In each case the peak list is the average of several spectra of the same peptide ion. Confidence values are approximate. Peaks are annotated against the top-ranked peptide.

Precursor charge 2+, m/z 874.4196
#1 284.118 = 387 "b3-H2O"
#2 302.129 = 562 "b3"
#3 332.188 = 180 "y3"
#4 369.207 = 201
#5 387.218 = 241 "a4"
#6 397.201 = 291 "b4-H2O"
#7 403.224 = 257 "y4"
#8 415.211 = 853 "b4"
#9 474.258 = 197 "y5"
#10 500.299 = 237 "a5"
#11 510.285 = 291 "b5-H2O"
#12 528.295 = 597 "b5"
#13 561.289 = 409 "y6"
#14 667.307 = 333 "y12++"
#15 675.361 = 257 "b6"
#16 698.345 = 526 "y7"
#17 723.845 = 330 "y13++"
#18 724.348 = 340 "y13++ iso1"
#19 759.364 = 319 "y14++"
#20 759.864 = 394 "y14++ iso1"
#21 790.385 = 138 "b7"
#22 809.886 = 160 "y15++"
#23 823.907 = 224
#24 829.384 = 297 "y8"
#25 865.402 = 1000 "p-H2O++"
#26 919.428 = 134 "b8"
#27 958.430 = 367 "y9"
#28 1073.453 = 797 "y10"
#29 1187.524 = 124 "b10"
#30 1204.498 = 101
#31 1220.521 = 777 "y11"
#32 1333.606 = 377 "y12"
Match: ETALLFDEMHSAAANK, secure, 99%
PTMs: none | Bonds covered: 13 of 15 | Order not fixed by the main ion series: A14-K16

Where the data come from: The sample was taken from Zea mays. Fragmentation | CID.